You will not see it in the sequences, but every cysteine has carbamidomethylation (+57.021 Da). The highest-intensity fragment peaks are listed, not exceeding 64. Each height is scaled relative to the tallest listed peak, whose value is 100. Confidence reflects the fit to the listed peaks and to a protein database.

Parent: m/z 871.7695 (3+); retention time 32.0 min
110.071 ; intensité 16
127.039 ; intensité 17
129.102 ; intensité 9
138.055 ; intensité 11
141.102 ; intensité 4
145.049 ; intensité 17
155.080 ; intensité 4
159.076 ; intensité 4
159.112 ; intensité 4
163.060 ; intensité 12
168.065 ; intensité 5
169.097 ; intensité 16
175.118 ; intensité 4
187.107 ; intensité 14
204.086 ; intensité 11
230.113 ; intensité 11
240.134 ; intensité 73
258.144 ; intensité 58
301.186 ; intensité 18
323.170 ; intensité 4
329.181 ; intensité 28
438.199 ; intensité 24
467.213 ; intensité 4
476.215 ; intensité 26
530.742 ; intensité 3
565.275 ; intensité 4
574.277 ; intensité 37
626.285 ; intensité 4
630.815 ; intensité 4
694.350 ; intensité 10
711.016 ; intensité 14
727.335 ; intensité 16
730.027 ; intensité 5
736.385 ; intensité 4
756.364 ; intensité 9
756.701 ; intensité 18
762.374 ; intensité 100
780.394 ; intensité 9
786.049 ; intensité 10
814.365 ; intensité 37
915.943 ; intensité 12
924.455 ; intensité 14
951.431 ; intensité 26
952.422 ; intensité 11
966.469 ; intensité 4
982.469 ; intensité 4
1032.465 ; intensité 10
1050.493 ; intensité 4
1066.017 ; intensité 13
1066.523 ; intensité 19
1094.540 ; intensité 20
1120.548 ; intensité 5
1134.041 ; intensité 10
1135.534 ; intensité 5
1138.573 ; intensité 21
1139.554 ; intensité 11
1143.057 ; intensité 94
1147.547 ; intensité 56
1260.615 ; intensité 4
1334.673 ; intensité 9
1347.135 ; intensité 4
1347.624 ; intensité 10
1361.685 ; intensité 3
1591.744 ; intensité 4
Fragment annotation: {"y1+": 175.118, "y5+": 626.285, "y6+": 727.335, "y7+": 814.365, "y8+": 951.431, "y8++": 476.215, "y9+": 1050.493, "y10+": 1147.547, "y10++": 574.277, "y11+": 1260.615, "y11++": 630.815, "y12+": 1361.685, "y14+": 1591.744, "y16++": 924.455, "y19++": 1066.017, "y20++": 1094.540, "y21++": 1143.057, "y22+++": 786.049, "b2+": 187.107, "b3+": 258.144, "b4+": 329.181, "y8-H2O++": 467.213, "y10-H2O++": 565.275, "y16-NH3++": 915.943, "y21-H2O++": 1134.041, "b2-H2O+": 169.097, "b3-H2O+": 240.134, "a2+": 159.112, "a4+": 301.186, "int PG": 155.080, "int SA": 159.076, "int SAA": 230.113, "int APGP": 323.170, "int PGPAD": 438.199, "Imm-H": 110.071, "y19++ isotope": 1066.523}
Top hit: VSAAPGPADQKTETLPVHSTSYSNR
Probability: 99%
Formula: C111H177N33O40; Calculated mass: 2612.2831 Da; Precursor mass error: +1.4 ppm; Backbone bonds with an ion: 16 of 24; Organism: Homo sapiens; Order not fixed by the main ion series: V1-S2, P7-D9, Q10-K11, T12-E13, S21-N24

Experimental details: Sampled organism(s): Homo sapiens. Experimental condition: material: ejaculated spermatozoa. Protease: trypsin. The method of fragmentation was HCD.